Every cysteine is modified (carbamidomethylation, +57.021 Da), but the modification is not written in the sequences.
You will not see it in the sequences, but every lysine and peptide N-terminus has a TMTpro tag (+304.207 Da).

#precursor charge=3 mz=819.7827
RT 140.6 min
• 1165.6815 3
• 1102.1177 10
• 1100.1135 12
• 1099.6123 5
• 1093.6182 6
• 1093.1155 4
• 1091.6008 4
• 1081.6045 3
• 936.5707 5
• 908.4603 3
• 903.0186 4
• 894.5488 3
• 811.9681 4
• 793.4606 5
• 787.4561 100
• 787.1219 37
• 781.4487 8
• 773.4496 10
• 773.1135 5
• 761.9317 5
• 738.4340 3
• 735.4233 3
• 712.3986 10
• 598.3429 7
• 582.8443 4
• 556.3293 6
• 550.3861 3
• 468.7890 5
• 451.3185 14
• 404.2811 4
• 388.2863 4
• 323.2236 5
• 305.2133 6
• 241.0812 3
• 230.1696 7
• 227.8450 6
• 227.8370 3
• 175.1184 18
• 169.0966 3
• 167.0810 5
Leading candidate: VKEDDLDVVLS[Phospho]PQRR - 0.99
Modifications: phosphorylation on S11 | Calculated monoisotopic mass: 2456.3285 Da | Error: -0.9 ppm | Share of listed intensity explained: 61% | Backbone bonds with an ion: 6 of 14 | Protein's organism: Homo sapiens | Precursor neutral mass: 2456.326 Da | Order taken from the database: K2-D5, L6-D7, V9-S11, P12-R14
Ions assigned: 175.1184 = y1, 556.3293 = y4, 404.2811 = b1, 598.3429 = b5 2+, 712.3986 = b7 2+, 761.9317 = b8 2+, 738.4340 = y6-H3PO4, 936.5707 = y8-H3PO4, 468.7890 = y8-H3PO4 2+, 582.8443 = y10-H3PO4 2+, 1093.1155 = b14-H3PO4 2+, 787.1219 = parent-H3PO4 3+, 305.2133 = cleaved tag, 787.4561 = parent-H3PO4 3+ isotope, 1093.6182 = b14-H3PO4 2+ isotope

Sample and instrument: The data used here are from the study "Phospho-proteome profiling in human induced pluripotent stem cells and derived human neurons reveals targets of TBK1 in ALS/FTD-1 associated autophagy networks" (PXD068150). The sample originates from Homo sapiens. Sample conditions: method: TMTpro 18-plex, Orbitrap HCD MS2. Proteolysis: trypsin. Precursors were fragmented using HCD.